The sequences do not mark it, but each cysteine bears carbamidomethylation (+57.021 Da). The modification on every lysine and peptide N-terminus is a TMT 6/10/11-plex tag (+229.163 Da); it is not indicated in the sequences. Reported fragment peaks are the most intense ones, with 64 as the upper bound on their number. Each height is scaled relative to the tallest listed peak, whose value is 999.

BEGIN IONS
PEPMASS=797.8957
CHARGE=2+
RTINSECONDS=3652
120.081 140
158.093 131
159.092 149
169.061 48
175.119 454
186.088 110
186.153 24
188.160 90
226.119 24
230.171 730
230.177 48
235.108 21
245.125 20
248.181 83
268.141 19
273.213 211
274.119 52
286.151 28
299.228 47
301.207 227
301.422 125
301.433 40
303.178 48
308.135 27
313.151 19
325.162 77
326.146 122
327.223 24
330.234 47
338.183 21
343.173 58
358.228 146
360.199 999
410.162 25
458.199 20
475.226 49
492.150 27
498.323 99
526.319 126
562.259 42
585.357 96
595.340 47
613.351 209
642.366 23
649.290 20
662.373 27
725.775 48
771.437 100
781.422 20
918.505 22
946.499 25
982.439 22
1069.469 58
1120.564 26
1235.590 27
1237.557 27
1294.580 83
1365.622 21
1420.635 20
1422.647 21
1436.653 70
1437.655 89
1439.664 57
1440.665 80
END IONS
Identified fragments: 175.119 = y(1), 303.178 = y(2), 360.199 = y(3), 475.226 = y(4), 562.259 = y(5), 649.290 = y(6), 982.439 = y(8), 1069.469 = y(9), 1237.557 = y(11), 1294.580 = y(12), 301.207 = b(1), 358.228 = b(2), 526.319 = b(4), 613.351 = b(5), 946.499 = b(7), 1120.564 = b(9), 1235.590 = b(10), 158.093 = y(1)-NH3, 286.151 = y(2)-NH3, 343.173 = y(3)-NH3, 458.199 = y(4)-NH3, 595.340 = b(5)-H2O, 781.422 = b(6)-H2O, 273.213 = a(1), 330.234 = a(2), 498.323 = a(4), 585.357 = a(5), 918.505 = a(7), 186.088 = int(GQ), 226.119 = int(GPA), 235.108 = int(FS), 274.119 = int(SW), 313.151 = int(GPAS), 120.081 = immonium F, 159.092 = immonium W, 230.171 = intact tag
Suggested sequence: AGPASWFSSDGQR
Assignment confidence: high
Could also be: -
Monoisotopic mass: 1593.7739 Da; Share of listed intensity explained: 76%; Bond coverage: 10 of 12; Source protein: RUN domain-containing protein 3A (Rundc3a, O08576); Protein positions: 79-91; Cleavage: one end was not made by the enzyme; Residues whose order the peaks leave open: P3-A4, W6-F7

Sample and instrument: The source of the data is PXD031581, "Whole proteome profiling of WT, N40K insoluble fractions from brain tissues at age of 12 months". The specimen is from Mus musculus. Sample details: run type: fraction series; material: hippocampus; time: 12 months of age; extract: RIPA-insoluble fraction (8 M urea, 2% SDS); tmt mix: wild type and N40K transgenic; fraction: 15. Proteolytic enzyme: trypsin. Precursors were fragmented using HCD; instrument: Q Exactive HF.